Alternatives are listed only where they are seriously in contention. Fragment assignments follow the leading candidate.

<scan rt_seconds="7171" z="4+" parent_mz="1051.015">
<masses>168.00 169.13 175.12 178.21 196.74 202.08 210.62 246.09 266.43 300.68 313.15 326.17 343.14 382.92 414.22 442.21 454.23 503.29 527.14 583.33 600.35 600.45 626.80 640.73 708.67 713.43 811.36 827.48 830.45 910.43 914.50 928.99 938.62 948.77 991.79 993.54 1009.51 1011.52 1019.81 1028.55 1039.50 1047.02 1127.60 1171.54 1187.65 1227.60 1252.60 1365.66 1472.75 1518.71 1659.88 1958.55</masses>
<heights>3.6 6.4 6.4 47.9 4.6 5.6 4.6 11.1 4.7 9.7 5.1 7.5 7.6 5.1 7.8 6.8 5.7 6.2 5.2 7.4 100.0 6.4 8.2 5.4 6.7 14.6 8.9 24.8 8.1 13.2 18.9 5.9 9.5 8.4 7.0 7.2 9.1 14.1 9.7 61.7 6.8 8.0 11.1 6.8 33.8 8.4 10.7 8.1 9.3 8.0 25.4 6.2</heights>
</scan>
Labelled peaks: 600.35 y5, 1028.55 y9, 827.48 y7, 914.50 y8, 713.43 y6, 1011.52 y9-NH3, 910.43 b8, 1127.60 y10, 1252.60 b11, 300.68 y5++, 1472.75 y13, 1009.51 b9, 811.36 b7, 948.77 b24+++, 626.80 b11++, 991.79 b25+++, 175.12 y1, 503.29 y4, 454.23 b4, 202.08 NS internal, 313.15 PTN internal
Peptide: [-17.0265]-QVKDNENVVNEYSSDLEKHQLYIDETVNSNIPTNLR
Match confidence: 90%
Mods: cyclisation to pyroglutamate on the N-terminus; Chemical formula: C180H282N50O66; Share of listed intensity explained: 54%; Observed mass: 4200.031 Da; Residues the ladder does not order: Q1-D4, N5-N7, N10-E11, Y12-I23, T33-L35

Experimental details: The sample comes from Macaca mulatta. High Select depletion of abundant plasma proteins, detergent-cocktail extraction, precipitation and on-pellet trypsin digestion (SEPOD); nano-LC on 65 cm CSH C18 column, 180 min gradient, Orbitrap Fusion Lumos DDA, 240k MS1, HCD MS2 in Orbitrap. Sample details: material: depleted plasma; health: cortical injury of primary motor cortex; time: 14 days after injury (before second infusion). The protease here was trypsin. Mass spectrometer Orbitrap Fusion Lumos, fragmentation HCD.